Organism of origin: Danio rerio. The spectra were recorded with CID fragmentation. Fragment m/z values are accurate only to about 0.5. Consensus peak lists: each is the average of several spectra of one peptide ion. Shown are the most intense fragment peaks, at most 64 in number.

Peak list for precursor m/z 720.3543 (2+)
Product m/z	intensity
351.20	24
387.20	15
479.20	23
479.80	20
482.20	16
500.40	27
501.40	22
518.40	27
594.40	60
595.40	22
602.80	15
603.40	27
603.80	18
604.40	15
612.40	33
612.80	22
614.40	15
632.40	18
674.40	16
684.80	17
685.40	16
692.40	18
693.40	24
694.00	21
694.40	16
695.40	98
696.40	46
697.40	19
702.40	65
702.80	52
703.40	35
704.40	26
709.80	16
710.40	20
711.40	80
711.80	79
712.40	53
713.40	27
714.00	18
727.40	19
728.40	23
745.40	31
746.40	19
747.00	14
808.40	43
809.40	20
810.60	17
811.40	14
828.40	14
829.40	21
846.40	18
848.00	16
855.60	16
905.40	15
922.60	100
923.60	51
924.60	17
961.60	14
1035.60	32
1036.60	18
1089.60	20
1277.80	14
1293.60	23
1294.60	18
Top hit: DTSTLNLTDQGFK, confident, 99%
Theoretical neutral mass: 1438.6940 Da; Share of listed intensity explained: 53%; Bonds covered: 9 of 12
Fragment ions: 351.20 (y3+), 479.20 (y4+), 594.40 (y5+), 695.40 (y6+), 808.40 (y7+), 922.60 (y8+), 1035.60 (y9+), 612.40 (y11++), 632.40 (b6+), 745.40 (b7+), 846.40 (b8+), 961.60 (b9+), 1089.60 (b10+), 1293.60 (b12+), 387.20 (b4-H2O+), 614.40 (b6-H2O+), 727.40 (b7-H2O+), 728.40 (b7-NH3+), 828.40 (b8-H2O+), 829.40 (b8-NH3+), 518.40 (b5+ or y9++), 711.40 (p-H2O++), 595.40 (y5+ isotope), 696.40 (y6+ isotope), 746.40 (b7+ isotope), 809.40 (y7+ isotope), 923.60 (y8+ isotope), 1036.60 (y9+ isotope), 1294.60 (b12+ isotope)